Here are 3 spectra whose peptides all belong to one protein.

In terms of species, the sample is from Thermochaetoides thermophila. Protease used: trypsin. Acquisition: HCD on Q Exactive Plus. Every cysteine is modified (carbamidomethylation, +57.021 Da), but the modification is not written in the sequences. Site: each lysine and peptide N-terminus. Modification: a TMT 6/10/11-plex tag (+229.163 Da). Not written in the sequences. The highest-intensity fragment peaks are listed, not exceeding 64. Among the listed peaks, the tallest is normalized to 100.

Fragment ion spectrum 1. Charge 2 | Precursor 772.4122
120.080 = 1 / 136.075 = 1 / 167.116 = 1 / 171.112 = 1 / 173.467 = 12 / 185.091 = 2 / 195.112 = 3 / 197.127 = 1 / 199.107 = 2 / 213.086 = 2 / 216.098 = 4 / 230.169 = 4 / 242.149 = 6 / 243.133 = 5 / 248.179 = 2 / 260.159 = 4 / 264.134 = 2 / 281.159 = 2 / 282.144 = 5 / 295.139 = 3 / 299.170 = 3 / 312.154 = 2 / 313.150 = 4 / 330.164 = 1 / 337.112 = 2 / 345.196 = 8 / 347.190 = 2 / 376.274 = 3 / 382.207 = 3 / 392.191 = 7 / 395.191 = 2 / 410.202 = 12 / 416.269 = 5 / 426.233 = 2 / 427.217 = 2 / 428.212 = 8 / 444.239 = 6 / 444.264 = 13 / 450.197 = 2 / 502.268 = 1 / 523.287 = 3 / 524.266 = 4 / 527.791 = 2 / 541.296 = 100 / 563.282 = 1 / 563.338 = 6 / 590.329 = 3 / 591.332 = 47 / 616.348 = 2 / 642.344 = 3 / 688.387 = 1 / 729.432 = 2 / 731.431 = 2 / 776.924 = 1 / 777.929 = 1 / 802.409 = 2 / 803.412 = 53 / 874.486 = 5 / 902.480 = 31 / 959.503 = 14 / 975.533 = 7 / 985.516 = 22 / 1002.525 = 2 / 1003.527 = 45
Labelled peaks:
120.080  immonium F
167.116  internal PP-CO
171.112  internal TP-CO
185.091  internal PS
195.112  internal PP
199.107  internal TP
213.086  internal PD
216.098  internal SQ
230.169  tag ion
242.149  y2-H2O
243.133  y2-NH3
260.159  y2
264.134  internal PPS-H2O
282.144  internal PPS
295.139  internal PSQ-H2O
312.154  internal PDV
313.150  internal PSQ
330.164  y3-NH3
345.196  b1
347.190  y3
410.202  internal PPSQ
416.269  a2
426.233  y4-H2O
427.217  y4-NH3
444.239  y4
444.264  b2
523.287  y5-H2O
524.266  y5-NH3
541.296  y5
563.338  a3
591.332  b3
642.344  y6
688.387  b4
803.412  b5
874.486  a6
902.480  b6
975.533  a7
985.516  b7-H2O
1003.527  b7
Matches: {"DVFPDVTPPSQL": "99%"}

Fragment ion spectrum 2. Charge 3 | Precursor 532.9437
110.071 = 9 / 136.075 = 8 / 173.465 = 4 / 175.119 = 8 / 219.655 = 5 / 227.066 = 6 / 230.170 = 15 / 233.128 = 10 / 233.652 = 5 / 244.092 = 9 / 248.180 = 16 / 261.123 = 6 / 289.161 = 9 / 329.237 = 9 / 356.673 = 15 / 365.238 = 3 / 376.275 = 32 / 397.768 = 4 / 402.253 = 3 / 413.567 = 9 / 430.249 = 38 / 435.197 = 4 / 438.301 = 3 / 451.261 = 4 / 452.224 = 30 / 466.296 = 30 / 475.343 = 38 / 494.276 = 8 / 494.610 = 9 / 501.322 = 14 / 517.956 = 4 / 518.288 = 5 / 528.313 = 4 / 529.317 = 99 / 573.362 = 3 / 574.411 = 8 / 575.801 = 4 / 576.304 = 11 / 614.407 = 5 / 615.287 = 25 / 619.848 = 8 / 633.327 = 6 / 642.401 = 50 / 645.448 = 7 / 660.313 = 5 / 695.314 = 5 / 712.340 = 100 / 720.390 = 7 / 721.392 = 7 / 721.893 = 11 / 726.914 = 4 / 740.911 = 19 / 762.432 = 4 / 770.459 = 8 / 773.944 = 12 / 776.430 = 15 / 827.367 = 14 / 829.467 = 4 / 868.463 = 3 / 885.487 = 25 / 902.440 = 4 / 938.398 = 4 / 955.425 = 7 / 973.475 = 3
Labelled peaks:
136.075  immonium Y
175.119  y1
230.170  tag ion
233.128  internal PY-CO
244.092  internal QD
261.123  internal PY
289.161  y3
356.673  y6++
402.253  a2
430.249  b2
435.197  y4-NH3
452.224  y4
501.322  a3
529.317  b3
614.407  a4
615.287  y5
642.401  b4
695.314  y6-NH3
712.340  y6
770.459  b5
827.367  y7
868.463  b6-NH3
885.487  b6
938.398  y8-NH3
955.425  y8
Matches: {"AEVIQDPYYGGR": "99%"}

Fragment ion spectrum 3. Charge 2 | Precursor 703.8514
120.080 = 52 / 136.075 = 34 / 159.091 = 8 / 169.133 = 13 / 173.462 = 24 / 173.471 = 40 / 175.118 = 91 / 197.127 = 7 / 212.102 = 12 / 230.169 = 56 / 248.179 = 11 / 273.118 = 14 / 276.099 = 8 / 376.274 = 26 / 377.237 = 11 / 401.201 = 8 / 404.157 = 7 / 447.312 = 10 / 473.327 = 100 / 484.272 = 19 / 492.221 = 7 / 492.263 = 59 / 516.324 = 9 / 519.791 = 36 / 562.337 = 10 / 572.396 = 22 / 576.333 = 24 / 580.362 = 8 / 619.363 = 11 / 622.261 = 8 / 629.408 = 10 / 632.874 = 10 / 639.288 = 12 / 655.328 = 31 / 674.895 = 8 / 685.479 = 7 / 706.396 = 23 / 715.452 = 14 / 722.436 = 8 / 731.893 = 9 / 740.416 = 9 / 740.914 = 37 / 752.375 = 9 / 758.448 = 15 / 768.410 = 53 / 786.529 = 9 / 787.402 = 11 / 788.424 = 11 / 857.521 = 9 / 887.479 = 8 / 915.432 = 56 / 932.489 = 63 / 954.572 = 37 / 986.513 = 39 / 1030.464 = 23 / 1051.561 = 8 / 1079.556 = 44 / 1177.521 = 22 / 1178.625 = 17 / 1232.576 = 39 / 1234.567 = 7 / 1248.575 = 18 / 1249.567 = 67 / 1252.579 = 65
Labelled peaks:
120.080  immonium F
136.075  immonium Y
175.118  y1
230.169  tag ion
273.118  y2-NH3
377.237  b1
404.157  y3-NH3
492.221  y4
492.263  b2
622.261  y5-NH3
639.288  y5
655.328  b3
740.416  a4
752.375  y6
768.410  b4
915.432  y7
986.513  b6
1030.464  y8
1232.576  b8
Matches: {"FDYIFAMDR": "99%"}

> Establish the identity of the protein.
Low molecular weight phosphotyrosine protein phosphatase-like protein (CTHT_0063890, G0SEI7, Chaetomium thermophilum).

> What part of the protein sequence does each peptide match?
FDYIFAMDR (62-70), AEVIQDPYYGGR (103-114), DVFPDVTPPSQL (134-145).

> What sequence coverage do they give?
33 of 145 residues covered (23%).